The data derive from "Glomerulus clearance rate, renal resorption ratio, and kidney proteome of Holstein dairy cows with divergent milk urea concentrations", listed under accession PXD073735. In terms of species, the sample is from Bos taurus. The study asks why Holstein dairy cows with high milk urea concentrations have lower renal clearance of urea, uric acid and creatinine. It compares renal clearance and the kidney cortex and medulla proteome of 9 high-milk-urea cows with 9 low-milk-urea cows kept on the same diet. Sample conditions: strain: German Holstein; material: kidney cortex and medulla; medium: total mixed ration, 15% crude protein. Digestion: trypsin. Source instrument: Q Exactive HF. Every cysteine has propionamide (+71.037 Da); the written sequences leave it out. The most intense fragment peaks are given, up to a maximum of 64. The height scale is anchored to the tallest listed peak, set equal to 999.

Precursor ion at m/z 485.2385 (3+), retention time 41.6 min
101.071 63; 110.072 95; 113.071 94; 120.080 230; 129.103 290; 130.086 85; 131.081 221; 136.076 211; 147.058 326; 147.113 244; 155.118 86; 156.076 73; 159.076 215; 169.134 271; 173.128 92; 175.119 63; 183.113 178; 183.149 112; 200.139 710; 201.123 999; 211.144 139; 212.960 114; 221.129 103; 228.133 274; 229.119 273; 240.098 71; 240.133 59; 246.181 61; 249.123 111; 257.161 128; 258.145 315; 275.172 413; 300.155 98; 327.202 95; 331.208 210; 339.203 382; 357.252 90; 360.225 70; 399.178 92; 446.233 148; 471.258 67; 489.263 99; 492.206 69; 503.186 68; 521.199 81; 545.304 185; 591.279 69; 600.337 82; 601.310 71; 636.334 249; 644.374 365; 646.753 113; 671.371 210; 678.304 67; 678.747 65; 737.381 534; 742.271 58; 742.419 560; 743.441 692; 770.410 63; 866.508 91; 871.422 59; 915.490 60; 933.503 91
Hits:
* ASSTCPVTFENVK: near certain, 99%
Modifications: only the fixed ones
Molecular formula: C62H100N16O22S
Mass error: +1.2 ppm
Explained intensity: 22%
Bonds covered: 8 of 12
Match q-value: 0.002
Taxon: Bos taurus
Precursor neutral mass: 1452.694 Da
Peak assignments: {"120.080": "imm F", "129.103": "y1-18", "130.086": "y1-17", "131.081": "a2", "147.113": "y1", "159.076": "b2", "246.181": "y2", "360.225": "y3", "471.258": "y4-18", "489.263": "y4", "503.186": "b5-18", "521.199": "b5", "636.334": "y5", "737.381": "y6", "915.490": "y8-18", "933.503": "y8"}
Probable second peptide in the scan: DLAAENPIK, charge 2, m/z 485.76; its peaks: b2 229.119, b3 300.155, y3 357.252, y5 600.337, y6 671.371